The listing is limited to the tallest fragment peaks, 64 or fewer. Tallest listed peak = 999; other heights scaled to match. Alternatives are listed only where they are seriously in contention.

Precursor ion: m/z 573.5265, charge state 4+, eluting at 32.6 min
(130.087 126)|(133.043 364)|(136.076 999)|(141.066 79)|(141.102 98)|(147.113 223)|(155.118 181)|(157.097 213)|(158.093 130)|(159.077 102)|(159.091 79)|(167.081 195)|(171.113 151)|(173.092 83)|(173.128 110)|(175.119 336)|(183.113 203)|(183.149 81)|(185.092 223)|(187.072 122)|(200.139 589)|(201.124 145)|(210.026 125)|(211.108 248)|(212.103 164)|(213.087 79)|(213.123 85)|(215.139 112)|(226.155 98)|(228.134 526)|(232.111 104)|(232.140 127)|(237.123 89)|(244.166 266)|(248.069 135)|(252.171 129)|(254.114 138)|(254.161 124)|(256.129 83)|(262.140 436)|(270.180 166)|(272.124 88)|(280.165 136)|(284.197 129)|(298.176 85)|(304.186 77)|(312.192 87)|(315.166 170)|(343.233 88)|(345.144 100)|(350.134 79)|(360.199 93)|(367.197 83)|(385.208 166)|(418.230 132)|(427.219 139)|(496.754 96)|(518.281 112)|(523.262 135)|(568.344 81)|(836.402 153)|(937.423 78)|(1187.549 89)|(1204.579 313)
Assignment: NLSPSLESC[+57.0215]VPDRGQQYQGR
Confidence: 90%
Modifications: carbamidomethylation on C9
Formula: C94H151N31O34S
Intensity explained: 60%
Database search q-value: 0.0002
Source protein: Prothrombin (F2, F7BFJ1)
Location: 205-224
Measured neutral mass: 2290.077 Da
Marked peaks: Imm-C(cam) 133.04; Imm-Y 136.08; internal-SP-CO 157.10; y1-NH3 158.09; internal-SP-H2O 167.08; internal-LS-CO 173.13; y1 175.12; internal-LS-H2O 183.11; internal-SP 185.09; a2 200.14; internal-LS 201.12; b2-NH3 211.11; internal-PD 213.09; b2 228.13; y2 232.14; internal-SC[+57.0215] 248.07; internal-SPS-H2O 254.11; internal-SPS 272.12; internal-LSP-H2O 280.17; internal-LSP 298.18; b3 315.17; y3 360.20; internal-LSPS 385.21; internal-PSLE 427.22; y8++ 496.75; y4 523.26; y7 836.40; y10-NH3 1187.55; y10 1204.58

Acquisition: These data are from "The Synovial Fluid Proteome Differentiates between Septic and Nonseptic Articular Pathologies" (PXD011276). The sample was sourced from Equus caballus. The study profiles the equine synovial fluid proteome to find protein markers that separate septic from non-septic joint disease, and osteoarthritis from osteochondrosis. Synovial fluid from clinically diagnosed horses and from healthy abattoir joints was compared by label-free quantitative proteomics. The runs here cover the healthy, osteoarthritis and osteochondrosis groups. Recorded for this sample: material: synovial fluid; health: osteochondrosis; extract: ProteoMiner low-abundance protein enrichment, on-bead tryptic digest. Enzyme: trypsin. The mass spectrometer used for acquisition was Q Exactive.